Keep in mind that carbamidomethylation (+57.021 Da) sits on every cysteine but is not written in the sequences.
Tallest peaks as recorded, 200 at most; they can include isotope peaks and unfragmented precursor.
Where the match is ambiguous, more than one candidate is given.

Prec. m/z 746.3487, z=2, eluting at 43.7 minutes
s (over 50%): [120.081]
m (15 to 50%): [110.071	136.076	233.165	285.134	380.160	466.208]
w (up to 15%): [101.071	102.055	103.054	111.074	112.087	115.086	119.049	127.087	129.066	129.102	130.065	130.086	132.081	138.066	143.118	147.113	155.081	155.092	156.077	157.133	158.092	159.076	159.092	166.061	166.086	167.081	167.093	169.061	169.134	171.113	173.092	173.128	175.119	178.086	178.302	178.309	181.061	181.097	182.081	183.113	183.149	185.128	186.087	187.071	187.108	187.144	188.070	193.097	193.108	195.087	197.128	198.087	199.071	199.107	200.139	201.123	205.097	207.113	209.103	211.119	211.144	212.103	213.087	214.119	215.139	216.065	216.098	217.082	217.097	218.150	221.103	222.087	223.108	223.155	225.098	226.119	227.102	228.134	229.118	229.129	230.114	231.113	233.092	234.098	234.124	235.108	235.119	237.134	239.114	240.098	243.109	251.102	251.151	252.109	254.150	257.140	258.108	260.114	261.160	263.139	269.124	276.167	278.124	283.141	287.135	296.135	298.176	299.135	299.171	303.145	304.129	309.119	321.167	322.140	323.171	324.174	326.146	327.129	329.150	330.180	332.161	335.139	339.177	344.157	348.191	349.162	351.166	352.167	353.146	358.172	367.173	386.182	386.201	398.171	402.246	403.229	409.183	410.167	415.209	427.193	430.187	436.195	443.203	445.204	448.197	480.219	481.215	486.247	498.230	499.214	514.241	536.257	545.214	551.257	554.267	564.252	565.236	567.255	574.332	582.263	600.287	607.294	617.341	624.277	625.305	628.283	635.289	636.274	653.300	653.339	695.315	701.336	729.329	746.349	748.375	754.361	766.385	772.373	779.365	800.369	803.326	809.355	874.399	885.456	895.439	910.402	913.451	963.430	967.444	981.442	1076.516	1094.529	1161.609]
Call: YSFIATNAGTHFY - near certain
PTMs: none
Elemental formula: C71H94N16O20
Monoisotopic mass: 1490.6830 Da
Matched intensity: 60%
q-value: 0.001
From protein: Uncharacterized protein (O3P69_005600, A0AAW0U6F9)
Species: Scylla paramamosain
Peptide ends: one end was not made by the enzyme
Peaks accounted for: 120.081 (immonium F); 110.071 (immonium H); 136.076 (immonium Y); 466.208 (y3); 285.134 (int HF); 380.160 (b3-H2O); 233.165 (int FI-CO); 233.092 (b2-H2O); 223.108 (a2); 251.102 (b2); 207.113 (int SF-CO); 235.108 (int SF); 239.114 (int TH); 257.140 (int HF-CO); 981.442 (y9); 296.135 (int GTH); 624.277 (y5); 261.160 (int FI); 329.150 (y2); 910.402 (y8); 216.098 (int TN); 809.355 (y7); 695.315 (y6); 367.173 (int AGTH); 398.171 (b3); 746.349 (parent 2+); 158.092 (int NA-CO); 386.182 (int THF); 186.087 (int NA); 348.191 (int SFI); 287.135 (int ATN); 101.071 (int AG-CO); 567.255 (y4); 278.124 (int GTH-H2O); 185.128 (int IA); 358.172 (int ATNA); 212.103 (int AGT-H2O); 211.119 (int TH-CO); 330.180 (int SFI-H2O); 443.203 (int GTHF); 963.430 (y9-H2O); 157.133 (int IA-CO); 269.124 (int ATN-H2O); 111.074 (immonium H 13C); 1094.529 (y10); 221.103 (int TH-H2O); 155.081 (int AT-H2O); 173.092 (int AT); 1076.516 (y10-H2O); 448.197 (y3-H2O); 159.076 (int GT); 198.087 (int TN-H2O); 779.365 (b7-H2O); 129.066 (int AG); 344.157 (int TNAG); 217.097 (int SF-H2O); 182.081 (y1); 230.114 (int AGT); 243.109 (int NAG)

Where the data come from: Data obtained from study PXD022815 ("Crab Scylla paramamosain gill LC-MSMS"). Origin (species): Scylla paramamosain. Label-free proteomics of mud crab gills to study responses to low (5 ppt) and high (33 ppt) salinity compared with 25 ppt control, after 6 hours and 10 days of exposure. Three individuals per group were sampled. The protein sample was treated with trypsin for digestion. Fragment spectra were generated by HCD and measured on Orbitrap Fusion Lumos.